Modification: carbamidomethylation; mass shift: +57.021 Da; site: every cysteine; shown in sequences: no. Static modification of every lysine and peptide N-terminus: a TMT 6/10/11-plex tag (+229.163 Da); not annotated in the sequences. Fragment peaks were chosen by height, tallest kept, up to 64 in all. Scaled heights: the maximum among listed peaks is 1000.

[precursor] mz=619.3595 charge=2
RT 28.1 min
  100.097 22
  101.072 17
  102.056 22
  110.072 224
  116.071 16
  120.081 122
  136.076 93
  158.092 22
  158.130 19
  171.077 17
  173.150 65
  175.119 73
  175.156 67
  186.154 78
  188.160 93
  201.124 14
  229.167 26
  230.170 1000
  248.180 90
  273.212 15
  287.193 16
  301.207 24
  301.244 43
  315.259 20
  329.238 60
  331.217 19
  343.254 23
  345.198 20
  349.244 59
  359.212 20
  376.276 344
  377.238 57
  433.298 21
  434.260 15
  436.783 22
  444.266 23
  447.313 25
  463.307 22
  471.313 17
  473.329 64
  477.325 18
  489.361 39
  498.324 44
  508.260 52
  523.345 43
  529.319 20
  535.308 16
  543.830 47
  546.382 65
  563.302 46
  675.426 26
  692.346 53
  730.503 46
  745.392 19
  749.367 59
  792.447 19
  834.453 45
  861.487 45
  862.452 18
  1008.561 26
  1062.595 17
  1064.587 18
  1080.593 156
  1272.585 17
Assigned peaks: {"376.276": "y1 +K", "489.361": "y2 +L", "546.382": "y3 +G", "675.426": "y4 +E", "861.487": "y6 +GE", "377.238": "b1 +F", "434.260": "b2 +G", "563.302": "b3 +E", "692.346": "b4 +E", "749.367": "b5 +G", "862.452": "b6 +L", "349.244": "a1", "535.308": "a3", "834.453": "a6", "102.056": "imm. E", "120.081": "imm. F", "230.170": "tag ion"}
Candidate sequences:
1. FGEEGLK	very high, 99%
Modifications: only the fixed ones
Molecular formula: C51[13C]8H94N10[15N]2O16
Calculated mass: 1236.7120 Da
Precursor mass error: -6.1 ppm
Matched intensity: 51%
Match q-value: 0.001
Precursor neutral mass: 1236.704 Da

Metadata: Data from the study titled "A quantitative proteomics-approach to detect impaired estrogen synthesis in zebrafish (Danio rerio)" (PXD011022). Sampled organism(s): Danio rerio. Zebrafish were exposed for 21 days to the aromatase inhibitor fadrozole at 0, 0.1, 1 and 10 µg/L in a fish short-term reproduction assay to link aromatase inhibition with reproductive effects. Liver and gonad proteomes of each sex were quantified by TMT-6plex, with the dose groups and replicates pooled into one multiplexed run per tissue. Sample conditions: material: testis; time: 21 days exposure. The peptides come from proteins digested with trypsin. The instrument in this experiment was Q Exactive.